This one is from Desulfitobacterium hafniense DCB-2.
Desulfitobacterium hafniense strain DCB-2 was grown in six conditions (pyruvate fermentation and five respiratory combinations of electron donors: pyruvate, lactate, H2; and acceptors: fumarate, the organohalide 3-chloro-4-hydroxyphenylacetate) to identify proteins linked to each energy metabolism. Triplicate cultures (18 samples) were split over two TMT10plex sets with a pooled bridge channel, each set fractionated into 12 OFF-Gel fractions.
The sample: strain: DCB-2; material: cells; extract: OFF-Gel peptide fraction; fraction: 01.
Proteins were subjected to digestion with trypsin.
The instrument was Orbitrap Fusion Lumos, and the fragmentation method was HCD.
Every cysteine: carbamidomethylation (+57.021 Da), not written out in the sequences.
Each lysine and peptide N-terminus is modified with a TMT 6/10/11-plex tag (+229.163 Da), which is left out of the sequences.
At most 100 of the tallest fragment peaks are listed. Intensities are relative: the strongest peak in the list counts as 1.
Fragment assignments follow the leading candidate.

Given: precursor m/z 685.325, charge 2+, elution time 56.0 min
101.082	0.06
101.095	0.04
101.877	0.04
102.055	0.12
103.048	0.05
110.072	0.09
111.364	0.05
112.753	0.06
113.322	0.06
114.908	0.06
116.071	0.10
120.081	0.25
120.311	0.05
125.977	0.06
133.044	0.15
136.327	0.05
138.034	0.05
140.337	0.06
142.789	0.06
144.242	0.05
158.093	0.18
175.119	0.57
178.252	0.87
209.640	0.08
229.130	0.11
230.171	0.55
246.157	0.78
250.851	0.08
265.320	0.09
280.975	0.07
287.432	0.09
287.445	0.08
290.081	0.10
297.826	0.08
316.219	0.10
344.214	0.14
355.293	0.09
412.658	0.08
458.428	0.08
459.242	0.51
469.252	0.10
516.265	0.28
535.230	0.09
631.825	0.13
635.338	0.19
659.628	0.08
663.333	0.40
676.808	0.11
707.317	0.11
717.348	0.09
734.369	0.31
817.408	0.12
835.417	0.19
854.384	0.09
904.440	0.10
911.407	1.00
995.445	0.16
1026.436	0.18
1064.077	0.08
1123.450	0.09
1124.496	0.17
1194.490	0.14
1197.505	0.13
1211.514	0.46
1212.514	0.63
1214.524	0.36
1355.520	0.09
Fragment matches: y1 +R = 175.119 | y2 +A = 246.157 | y4 +CE = 535.230 | y6 +AT = 707.317 | y7 +F = 854.384 | y8 +G = 911.407 | y9 +D = 1026.436 | b1 +N = 344.214 | b2 +D = 459.242 | b3 +G = 516.265 | b4 +F = 663.333 | b5 +A = 734.369 | b6 +T = 835.417 | b7 +C = 995.445 | b8 +E = 1124.496 | y1-NH3 = 158.093 | y2-NH3 = 229.130 | b5-NH3 = 717.348 | b6-H2O = 817.408 | a1 = 316.219 | a4 = 635.338 | precursor-NH3++ = 676.808 | CE internal = 290.081 | imm. E = 102.055 | imm. F = 120.081 | imm. C(cam) = 133.044 | cleaved tag = 230.171
Candidates:
* NDGFATCEAR, probability 99%
Chemical formula: C53[13C]4H89N16[15N]O20S
Share of listed intensity explained: 58%
Backbone bonds with an ion: 9 of 9
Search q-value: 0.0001
Protein match: Heme response regulator HssR (Dhaf_1740, B8FPX2)
Location: 23-32
Organism: Desulfitobacterium hafniense
Neutral mass: 1368.635 Da
Order taken from the database: none